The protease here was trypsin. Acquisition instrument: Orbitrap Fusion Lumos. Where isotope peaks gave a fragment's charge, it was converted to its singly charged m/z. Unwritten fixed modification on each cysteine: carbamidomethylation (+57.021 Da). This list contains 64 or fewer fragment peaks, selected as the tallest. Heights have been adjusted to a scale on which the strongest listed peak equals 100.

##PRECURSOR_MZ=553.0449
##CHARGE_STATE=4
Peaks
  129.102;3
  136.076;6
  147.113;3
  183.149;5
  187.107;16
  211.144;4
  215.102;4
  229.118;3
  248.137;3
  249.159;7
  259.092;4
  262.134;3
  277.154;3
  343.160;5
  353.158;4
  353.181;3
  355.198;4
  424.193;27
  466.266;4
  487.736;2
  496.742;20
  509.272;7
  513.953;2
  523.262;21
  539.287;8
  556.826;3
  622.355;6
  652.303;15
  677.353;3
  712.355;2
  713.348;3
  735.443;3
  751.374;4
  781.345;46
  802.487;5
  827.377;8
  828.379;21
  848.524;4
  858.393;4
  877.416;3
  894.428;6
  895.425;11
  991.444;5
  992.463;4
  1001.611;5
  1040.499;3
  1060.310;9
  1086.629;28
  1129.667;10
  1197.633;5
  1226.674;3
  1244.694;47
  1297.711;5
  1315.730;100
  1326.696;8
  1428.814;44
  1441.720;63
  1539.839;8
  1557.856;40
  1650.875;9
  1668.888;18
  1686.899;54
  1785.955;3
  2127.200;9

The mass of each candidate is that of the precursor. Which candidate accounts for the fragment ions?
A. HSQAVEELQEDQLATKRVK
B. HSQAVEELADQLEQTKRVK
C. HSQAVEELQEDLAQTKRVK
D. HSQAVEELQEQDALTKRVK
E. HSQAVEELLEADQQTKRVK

The answer is B, HSQAVEELADQLEQTKRVK.

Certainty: 99%
Fragment annotation: y(11) 1315.730, y(14) 1686.899, y(10) 1244.694, b(7) 781.345, y(12) 1428.814, y(13) 1557.856, b(4) 424.193, b(5) 523.262, y(14)-H2O 1668.888, b(6) 652.303, y(9) 1129.667, y(13)-H2O 1539.839, b(8) 894.428, y(11)-H2O 1297.711, y(8) 1001.611, int(EE) 259.092, b(3) 353.158, y(5) 3+ 211.144, y(10)-H2O 1226.674, y(1)-H2O 129.102, y(15) 1785.955, y(9)-NH3 2+ 556.826, b(5) 2+ 262.134, int(VE) 229.118, y(1) 147.113